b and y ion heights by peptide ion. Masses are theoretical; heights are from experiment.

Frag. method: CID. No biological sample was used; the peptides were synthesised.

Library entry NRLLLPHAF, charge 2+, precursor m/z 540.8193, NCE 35
mz 166.086 intensity 2 "y1"
mz 236.121 intensity 1 "y4^2"
mz 237.123 intensity 3 "y2"
mz 249.163 intensity 1 "b4^2"
mz 271.151 intensity 1 "b2"
mz 292.663 intensity 1 "y5^2"
mz 349.205 intensity 1 "y6^2"
mz 354.232 intensity 10 "b6^2"
mz 374.182 intensity 5 "y3"
mz 384.235 intensity 7 "b3"
mz 422.761 intensity 100 "b7^2"
mz 458.280 intensity 91 "b8^2"
mz 471.235 intensity 36 "y4"
mz 497.319 intensity 11 "b4"
mz 584.319 intensity 5 "y5"
mz 610.404 intensity 78 "b5"
mz 697.403 intensity 1 "y6"
mz 707.456 intensity 8 "b6"
mz 810.487 intensity 2 "y7"
mz 844.515 intensity 8 "b7"
mz 915.552 intensity 1 "b8"
mz 966.588 intensity 1 "y8"

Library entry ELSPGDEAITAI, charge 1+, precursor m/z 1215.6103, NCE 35
mz 417.271 intensity 2 "y4"
mz 427.219 intensity 1 "b4"
mz 484.240 intensity 1 "b5"
mz 488.308 intensity 8 "y5"
mz 599.267 intensity 4 "b6"
mz 617.350 intensity 2 "y6"
mz 728.310 intensity 6 "b7"
mz 732.377 intensity 1 "y7"
mz 789.399 intensity 4 "y8"
mz 799.347 intensity 18 "b8"
mz 886.452 intensity 76 "y9"
mz 912.431 intensity 57 "b9"
mz 973.484 intensity 29 "y10"
mz 1013.479 intensity 35 "b10"
mz 1084.516 intensity 100 "b11"
mz 1086.568 intensity 1 "y11"

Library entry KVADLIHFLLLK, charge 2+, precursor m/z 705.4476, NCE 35
mz 228.171 intensity 3 "b2"
mz 260.197 intensity 10 "y2"
mz 299.208 intensity 4 "b3"
mz 373.281 intensity 11 "y3"
mz 385.750 intensity 2 "y6^2"
mz 389.235 intensity 2 "b7^2"
mz 414.235 intensity 19 "b4"
mz 442.292 intensity 2 "y7^2"
mz 462.769 intensity 9 "b8^2"
mz 486.365 intensity 13 "y4"
mz 498.834 intensity 10 "y8^2"
mz 519.311 intensity 19 "b9^2"
mz 527.319 intensity 14 "b5"
mz 556.347 intensity 6 "y9^2"
mz 575.853 intensity 64 "b10^2"
mz 591.866 intensity 50 "y10^2"
mz 632.395 intensity 47 "b11^2"
mz 633.433 intensity 33 "y5"
mz 640.403 intensity 29 "b6"
mz 641.400 intensity 100 "y11^2"
mz 770.492 intensity 65 "y6"
mz 777.462 intensity 21 "b7"
mz 883.576 intensity 49 "y7"
mz 924.530 intensity 15 "b8"
mz 996.660 intensity 45 "y8"
mz 1037.614 intensity 26 "b9"
mz 1111.687 intensity 21 "y9"
mz 1150.698 intensity 34 "b10"
mz 1182.724 intensity 60 "y10"
mz 1263.782 intensity 24 "b11"
mz 1281.793 intensity 18 "y11"

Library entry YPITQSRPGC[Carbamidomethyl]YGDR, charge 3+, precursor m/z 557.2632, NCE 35
mz 174.087 intensity 1 "y3^2"
mz 175.119 intensity 5 "y1"
mz 261.123 intensity 9 "b2"
mz 347.167 intensity 1 "y3"
mz 364.145 intensity 1 "y6^2"
mz 374.207 intensity 6 "b3"
mz 412.671 intensity 4 "y7^2"
mz 423.727 intensity 3 "b7^2"
mz 472.253 intensity 9 "b8^2"
mz 475.255 intensity 4 "b4"
mz 490.722 intensity 5 "y8^2"
mz 510.231 intensity 5 "y4"
mz 534.238 intensity 26 "y9^2"
mz 580.779 intensity 1 "b10^2"
mz 598.267 intensity 32 "y10^2"
mz 603.314 intensity 1 "b5"
mz 648.791 intensity 96 "y11^2"
mz 662.311 intensity 2 "b11^2"
mz 670.261 intensity 1 "y5"
mz 690.822 intensity 1 "b12^2"
mz 705.333 intensity 100 "y12^2"
mz 727.283 intensity 3 "y6"
mz 748.335 intensity 13 "b13^2"
mz 753.860 intensity 38 "y13^2"
mz 824.336 intensity 5 "y7"
mz 846.447 intensity 1 "b7"
mz 1000.521 intensity 1 "b9"